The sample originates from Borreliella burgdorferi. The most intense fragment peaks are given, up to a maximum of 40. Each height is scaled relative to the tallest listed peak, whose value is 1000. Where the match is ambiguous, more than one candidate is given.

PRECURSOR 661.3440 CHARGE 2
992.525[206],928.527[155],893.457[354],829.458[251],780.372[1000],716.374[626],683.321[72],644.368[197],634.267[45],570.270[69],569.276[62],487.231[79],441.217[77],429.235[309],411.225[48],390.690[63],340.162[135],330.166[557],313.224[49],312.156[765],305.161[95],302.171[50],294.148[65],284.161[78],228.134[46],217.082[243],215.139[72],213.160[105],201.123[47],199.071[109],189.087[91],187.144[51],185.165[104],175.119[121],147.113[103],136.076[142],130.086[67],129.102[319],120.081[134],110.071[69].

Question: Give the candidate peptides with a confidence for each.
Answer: DTIVLPNQFM(+15.99)K
Certainty: 0.99
Other contenders: none found

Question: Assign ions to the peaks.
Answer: 147.113 -> y1, 294.148 -> y2, 441.217 -> y3, 569.276 -> y4, 683.321 -> y5, 780.372 -> y6, 390.690 -> y6++, 893.457 -> y7, 992.525 -> y8, 217.082 -> b2, 330.166 -> b3, 429.235 -> b4, 129.102 -> y1-H2O, 130.086 -> y1-NH3, 716.374 -> y6-CH4SO, 829.458 -> y7-CH4SO, 928.527 -> y8-CH4SO, 199.071 -> b2-H2O, 312.156 -> b3-H2O, 411.225 -> b4-H2O, 189.087 -> a2, 302.171 -> a3, 185.165 -> int. IV-CO, 187.144 -> int. TI-CO, 213.160 -> int. IV, 215.139 -> int. TI, 340.162 -> int. PNQ, 487.231 -> int. PNQF, 634.267 -> int. PNQFM(+15.99), 120.081 -> immonium F